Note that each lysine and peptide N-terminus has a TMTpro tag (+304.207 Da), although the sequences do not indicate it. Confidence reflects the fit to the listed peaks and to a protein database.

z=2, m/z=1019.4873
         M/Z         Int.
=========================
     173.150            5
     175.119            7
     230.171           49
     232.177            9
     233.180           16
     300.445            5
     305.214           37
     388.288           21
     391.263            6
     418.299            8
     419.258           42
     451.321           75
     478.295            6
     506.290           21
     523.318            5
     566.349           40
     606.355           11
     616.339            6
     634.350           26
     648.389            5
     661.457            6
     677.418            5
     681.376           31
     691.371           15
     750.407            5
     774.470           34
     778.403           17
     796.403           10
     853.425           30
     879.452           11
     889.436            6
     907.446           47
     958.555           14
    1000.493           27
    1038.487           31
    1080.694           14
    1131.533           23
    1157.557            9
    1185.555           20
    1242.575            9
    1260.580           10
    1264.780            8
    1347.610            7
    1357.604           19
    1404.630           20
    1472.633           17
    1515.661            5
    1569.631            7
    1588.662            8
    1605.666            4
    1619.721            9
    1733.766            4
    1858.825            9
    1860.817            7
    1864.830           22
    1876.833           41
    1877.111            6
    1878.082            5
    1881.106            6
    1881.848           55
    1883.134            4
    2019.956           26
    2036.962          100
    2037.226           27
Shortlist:
* NSQGSEMFGDDDK, near certain, 99%
Elemental formula: C72[13C]14H134N18[15N]4O32S
Mass error: -0.3 ppm
Species: Homo sapiens
Observed mass: 2036.960 Da
Ions assigned:
305.21,tag ion
391.26,a1
419.26,b1
451.32,y1
478.30,a2
506.29,b2
566.35,y2
606.36,a3
616.34,b3-H2O
634.35,b3
681.38,y3
691.37,b4
750.41,a5
778.40,b5
796.40,y4
853.43,y5
879.45,a6
889.44,b6-H2O
907.45,b6
1000.49,y6
1038.49,b7
1131.53,y7
1157.56,a8
1185.56,b8
1242.58,b9
1260.58,y8
1347.61,y9
1357.60,b10
1404.63,y10
1472.63,b11
1515.66,y11-NH3
1619.72,y12

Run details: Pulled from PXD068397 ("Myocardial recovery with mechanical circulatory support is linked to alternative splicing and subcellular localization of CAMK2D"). Species of origin: Homo sapiens. The protease here was trypsin. Tandem mass spectra were obtained on Q Exactive HF-X. Multiply charged fragments may be listed at their singly charged m/z, since the data were charge-deconvoluted.